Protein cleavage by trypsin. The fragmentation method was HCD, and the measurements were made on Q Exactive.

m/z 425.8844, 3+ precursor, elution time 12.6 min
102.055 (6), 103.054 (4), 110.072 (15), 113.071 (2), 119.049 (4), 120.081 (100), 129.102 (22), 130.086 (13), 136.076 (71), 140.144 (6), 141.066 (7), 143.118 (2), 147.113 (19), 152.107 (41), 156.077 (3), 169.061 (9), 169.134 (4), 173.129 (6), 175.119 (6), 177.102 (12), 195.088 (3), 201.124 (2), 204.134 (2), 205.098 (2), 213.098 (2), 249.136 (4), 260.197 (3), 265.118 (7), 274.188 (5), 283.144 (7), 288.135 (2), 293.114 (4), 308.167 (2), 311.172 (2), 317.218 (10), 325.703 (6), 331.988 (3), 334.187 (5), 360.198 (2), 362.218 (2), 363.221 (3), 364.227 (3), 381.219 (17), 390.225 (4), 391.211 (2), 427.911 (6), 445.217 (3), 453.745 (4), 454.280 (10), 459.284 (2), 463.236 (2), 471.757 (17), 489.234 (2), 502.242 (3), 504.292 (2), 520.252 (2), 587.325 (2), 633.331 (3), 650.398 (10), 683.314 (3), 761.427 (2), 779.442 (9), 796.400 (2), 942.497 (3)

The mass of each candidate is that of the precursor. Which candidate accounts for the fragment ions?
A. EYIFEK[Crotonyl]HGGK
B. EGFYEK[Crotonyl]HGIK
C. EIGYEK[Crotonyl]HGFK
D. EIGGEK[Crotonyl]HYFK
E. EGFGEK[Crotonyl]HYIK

B - EGFYEK[Crotonyl]HGIK.

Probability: 0.99
Marked peaks:
147.11	y1
260.20	y2
317.22	y3
454.28	y4
650.40	y5
325.70	y5(2+)
779.44	y6
390.23	y6(2+)
942.50	y7
471.76	y7(2+)
129.10	y1-H2O
130.09	y1-NH3
761.43	y6-H2O
381.22	y6-H2O(2+)
169.06	b2-H2O
102.06	a1
177.10	internal-GF-CO
195.09	internal-HG
205.10	internal-GF
265.12	internal-YE-CO
293.11	internal-YE
334.19	internal-K[Crotonyl]H
391.21	internal-K[Crotonyl]HG
489.23	internal-YEK[Crotonyl]
504.29	internal-K[Crotonyl]HGI
520.25	internal-EK[Crotonyl]HG
110.07	H immonium
120.08	F immonium
136.08	Y immonium